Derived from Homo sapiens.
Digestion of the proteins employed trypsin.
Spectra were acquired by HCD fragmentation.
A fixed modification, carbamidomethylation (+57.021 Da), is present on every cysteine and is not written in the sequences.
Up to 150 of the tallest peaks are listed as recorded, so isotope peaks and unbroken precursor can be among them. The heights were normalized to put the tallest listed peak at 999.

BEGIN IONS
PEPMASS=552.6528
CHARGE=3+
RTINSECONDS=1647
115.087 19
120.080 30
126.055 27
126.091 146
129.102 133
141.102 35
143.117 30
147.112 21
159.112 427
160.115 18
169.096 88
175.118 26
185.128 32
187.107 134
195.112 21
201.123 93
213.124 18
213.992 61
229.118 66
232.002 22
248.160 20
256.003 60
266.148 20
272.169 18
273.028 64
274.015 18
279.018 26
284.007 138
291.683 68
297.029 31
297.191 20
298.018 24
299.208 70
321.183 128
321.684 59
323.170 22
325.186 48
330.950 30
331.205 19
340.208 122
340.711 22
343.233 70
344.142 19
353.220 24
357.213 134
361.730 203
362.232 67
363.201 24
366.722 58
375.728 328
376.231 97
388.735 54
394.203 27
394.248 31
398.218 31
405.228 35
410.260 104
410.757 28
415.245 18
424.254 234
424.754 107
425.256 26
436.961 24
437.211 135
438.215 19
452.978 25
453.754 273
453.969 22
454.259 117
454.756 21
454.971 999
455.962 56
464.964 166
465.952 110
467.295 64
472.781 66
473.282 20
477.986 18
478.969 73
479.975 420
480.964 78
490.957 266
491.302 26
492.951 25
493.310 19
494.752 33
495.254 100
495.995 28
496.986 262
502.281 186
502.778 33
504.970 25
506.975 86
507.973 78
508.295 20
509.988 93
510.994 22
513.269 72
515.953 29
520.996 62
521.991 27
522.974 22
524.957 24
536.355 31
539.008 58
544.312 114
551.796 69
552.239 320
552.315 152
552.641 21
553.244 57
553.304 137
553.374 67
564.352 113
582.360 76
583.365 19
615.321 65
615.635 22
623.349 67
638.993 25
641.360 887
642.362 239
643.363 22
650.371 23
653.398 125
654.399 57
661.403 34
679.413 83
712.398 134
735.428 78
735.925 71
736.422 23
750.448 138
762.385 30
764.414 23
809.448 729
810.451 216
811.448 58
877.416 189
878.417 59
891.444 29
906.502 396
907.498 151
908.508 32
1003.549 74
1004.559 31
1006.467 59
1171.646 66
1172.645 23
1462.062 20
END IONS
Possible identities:
1. [Acetyl]-SVKKPAPPPAPPQATK (99%)
Chemical formula: C76H126N20O21; Error: -2.5 ppm
Fragment matches:
- y6, 641.360
- y8, 809.448
- y9, 906.502
- b7^2, 375.728
- y9^2, 453.754
- y6 iso1, 642.362
- b8^2, 424.254
- y8 iso1, 810.451
- y10^2, 502.281
- y9 iso1, 907.498
- b7, 750.448
- b3, 357.213
- y7, 712.398
- y1-H2O, 129.102
- y6^2, 321.183
- b6, 653.398
- y9^2 iso1, 454.259
- y5, 544.312
- b5-H2O, 564.352
- b8^2 iso1, 424.754
- internal-PPQAT, 495.254
- b7^2 iso1, 376.231
- a2, 201.123
- internal-PA, 169.096
- b5, 582.360
- y10, 1003.549
- b5^2, 291.683
- y6-H2O, 623.349
- b9^2, 472.781
- b2, 229.118
- y12, 1171.646
- b4-H2O, 467.295
- y6^2 iso1, 321.684
- y8 iso2, 811.448
- b7-H2O^2, 366.722
- b6 iso1, 654.399
- internal-PA-CO, 141.102
- y8^2, 405.228
- y10^2 iso1, 502.778
- y9 iso2, 908.508
- y10 iso1, 1004.559
- b8^2 iso2, 425.256
- internal-PAPP, 363.201
- y12 iso1, 1172.645
- y13^2, 650.371
- internal-PPQ, 323.170
- y6 iso2, 643.363
- internal-PP, 195.112
- y1, 147.112
- y9^2 iso2, 454.756
- internal-PAP, 266.148
- b9^2 iso1, 473.282
- b10^2, 508.295
- internal-KPA, 297.191
- y2, 248.160
- b5 iso1, 583.365
- b8-H2O^2, 415.245